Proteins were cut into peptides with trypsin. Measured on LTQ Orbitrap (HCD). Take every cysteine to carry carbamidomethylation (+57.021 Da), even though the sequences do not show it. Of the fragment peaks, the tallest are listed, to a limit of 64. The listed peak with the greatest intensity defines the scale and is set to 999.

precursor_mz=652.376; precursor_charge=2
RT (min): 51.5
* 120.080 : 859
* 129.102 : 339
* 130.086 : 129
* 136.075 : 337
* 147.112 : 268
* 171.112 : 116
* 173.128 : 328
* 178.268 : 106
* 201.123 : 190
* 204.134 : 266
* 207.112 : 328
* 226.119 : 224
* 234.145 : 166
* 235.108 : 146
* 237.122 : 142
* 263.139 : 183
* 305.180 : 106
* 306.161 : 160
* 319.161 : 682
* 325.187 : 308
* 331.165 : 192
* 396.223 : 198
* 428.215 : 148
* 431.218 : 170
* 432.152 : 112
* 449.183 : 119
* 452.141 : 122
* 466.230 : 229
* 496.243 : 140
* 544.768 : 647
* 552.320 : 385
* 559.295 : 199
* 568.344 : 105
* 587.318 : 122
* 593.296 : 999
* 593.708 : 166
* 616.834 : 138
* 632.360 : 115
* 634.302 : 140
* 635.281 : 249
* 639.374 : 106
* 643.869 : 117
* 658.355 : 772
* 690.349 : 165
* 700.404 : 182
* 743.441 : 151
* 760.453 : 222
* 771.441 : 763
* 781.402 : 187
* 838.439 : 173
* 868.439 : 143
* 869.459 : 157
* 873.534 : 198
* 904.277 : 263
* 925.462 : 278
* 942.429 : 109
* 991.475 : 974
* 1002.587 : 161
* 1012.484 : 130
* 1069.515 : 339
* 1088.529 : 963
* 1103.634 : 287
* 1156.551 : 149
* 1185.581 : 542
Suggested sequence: SLTEIKDVLASK
Match confidence: 99%
Other contenders: none
PTMs: none | Chemical formula: C57H102N14O20 | Monoisotopic mass: 1302.7395 Da | Bond coverage: 8 of 11 | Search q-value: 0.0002 | Precursor neutral mass: 1302.737 Da | Order not fixed by the main ion series: S1-L2, D7-L9
Peak assignments: 147.112 is y1, 234.145 is y2, 305.180 is y3, 632.360 is y6, 760.453 is y7, 873.534 is y8, 1002.587 is y9, 1103.634 is y10, 552.320 is y10^2, 201.123 is b2, 431.218 is b4, 129.102 is y1-18, 130.086 is y1-17, 743.441 is y7-17, 869.459 is b8-17, 173.128 is a2, 643.869 is precursor-17^2
Apparently also in the isolation window: APQVYVLPPPEEEMTKK (3+), giving 396.223 is b4, 658.355 is b6, 771.441 is b7, 991.475 is y8, 1088.529 is y9, 1185.581 is y10